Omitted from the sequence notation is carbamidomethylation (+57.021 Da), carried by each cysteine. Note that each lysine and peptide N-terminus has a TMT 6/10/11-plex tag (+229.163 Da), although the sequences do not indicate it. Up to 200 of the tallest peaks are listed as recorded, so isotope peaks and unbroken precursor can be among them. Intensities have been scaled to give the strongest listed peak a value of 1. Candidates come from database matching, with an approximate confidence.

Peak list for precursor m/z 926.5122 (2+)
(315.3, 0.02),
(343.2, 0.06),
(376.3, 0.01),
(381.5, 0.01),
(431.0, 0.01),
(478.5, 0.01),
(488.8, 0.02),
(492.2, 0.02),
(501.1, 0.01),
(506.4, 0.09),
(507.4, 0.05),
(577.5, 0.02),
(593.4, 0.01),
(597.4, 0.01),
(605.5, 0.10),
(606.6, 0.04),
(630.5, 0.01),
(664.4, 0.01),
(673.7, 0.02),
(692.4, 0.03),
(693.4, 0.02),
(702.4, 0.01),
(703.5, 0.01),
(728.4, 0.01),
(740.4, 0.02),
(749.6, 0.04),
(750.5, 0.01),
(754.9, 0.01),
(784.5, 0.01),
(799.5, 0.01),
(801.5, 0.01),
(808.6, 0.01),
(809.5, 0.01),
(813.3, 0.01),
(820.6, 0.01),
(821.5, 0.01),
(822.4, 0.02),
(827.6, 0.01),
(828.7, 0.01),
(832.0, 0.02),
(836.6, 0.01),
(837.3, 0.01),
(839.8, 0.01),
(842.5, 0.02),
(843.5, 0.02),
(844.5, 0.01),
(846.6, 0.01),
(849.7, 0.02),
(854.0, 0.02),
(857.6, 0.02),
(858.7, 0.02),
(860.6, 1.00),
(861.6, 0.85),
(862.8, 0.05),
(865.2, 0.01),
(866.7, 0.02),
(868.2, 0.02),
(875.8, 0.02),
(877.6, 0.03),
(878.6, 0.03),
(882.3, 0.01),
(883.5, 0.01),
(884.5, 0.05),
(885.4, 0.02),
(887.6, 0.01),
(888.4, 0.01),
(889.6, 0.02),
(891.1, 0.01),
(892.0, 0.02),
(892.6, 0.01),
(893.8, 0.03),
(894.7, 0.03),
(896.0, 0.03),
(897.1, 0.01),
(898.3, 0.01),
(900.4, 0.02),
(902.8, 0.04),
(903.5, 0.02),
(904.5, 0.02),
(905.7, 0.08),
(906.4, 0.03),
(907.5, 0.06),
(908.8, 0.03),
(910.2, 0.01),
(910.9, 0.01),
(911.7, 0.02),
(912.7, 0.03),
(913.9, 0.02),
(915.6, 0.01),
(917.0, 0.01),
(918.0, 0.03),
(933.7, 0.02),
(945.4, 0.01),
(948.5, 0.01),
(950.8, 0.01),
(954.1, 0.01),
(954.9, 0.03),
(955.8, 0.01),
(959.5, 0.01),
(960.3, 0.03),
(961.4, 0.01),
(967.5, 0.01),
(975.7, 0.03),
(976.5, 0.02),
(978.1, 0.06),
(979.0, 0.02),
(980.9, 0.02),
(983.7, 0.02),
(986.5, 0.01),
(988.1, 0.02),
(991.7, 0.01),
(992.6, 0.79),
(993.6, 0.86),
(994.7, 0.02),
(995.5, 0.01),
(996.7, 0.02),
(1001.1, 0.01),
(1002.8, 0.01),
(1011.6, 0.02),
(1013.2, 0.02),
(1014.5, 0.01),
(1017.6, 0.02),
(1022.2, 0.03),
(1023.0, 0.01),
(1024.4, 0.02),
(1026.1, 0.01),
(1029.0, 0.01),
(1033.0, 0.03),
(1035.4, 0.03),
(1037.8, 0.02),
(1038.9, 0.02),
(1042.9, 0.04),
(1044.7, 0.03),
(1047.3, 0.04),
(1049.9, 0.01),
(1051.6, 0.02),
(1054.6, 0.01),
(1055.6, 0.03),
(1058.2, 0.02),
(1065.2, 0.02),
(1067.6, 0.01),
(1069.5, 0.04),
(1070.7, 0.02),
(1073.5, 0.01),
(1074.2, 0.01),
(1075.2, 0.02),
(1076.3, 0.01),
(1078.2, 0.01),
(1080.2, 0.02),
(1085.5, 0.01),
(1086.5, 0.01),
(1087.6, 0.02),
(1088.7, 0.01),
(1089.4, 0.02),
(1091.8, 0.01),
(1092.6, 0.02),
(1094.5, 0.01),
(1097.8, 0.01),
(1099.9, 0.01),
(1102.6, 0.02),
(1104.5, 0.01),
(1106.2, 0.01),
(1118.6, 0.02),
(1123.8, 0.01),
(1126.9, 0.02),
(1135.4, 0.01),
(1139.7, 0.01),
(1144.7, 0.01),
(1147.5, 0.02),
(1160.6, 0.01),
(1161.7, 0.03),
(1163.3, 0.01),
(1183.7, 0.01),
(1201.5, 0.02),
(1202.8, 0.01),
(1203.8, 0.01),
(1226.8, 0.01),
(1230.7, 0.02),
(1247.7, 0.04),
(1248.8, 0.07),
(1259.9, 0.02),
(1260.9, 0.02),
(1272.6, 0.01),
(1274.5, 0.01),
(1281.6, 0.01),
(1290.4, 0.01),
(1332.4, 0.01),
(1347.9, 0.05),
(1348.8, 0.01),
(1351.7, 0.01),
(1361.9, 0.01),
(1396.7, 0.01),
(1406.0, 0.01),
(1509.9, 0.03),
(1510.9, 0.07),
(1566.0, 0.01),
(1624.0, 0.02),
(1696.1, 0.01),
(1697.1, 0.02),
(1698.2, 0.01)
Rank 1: LYVSGQDPGLTFGIR
Estimated confidence: almost certain, 99%
Modifications: only the fixed ones
Precursor error: +0.3 ppm
Explained intensity: 32%
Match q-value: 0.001
Protein's organism: Mus musculus
Order taken from the database: P8-R15
Peaks accounted for: y(8)+ = 860.6, b(7)+ = 992.6, b(3)+ = 605.5, b(2)+ = 506.4, b(1)+ = 343.2, y(12)+ = 1247.7, b(5)+ = 749.6, b(3)+ isotope = 606.6, b(6)+ = 877.6, y(14)+ = 1509.9, b(4)+ = 692.4, y(8)-NH3+ = 843.5, a(3)+ = 577.5, a(1)+ = 315.3, b(5)+ isotope = 750.5, y(8)-NH3+ isotope = 844.5

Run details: The sample comes from Mus musculus. Conditions of this sample: strain: RAW 264.7; material: macrophage cells; extract: streptavidin enrichment of probe-crosslinked proteins. Proteins were digested with trypsin. Ion dissociation was performed by CID. The fragment scans are low resolution (about ±0.5 m/z).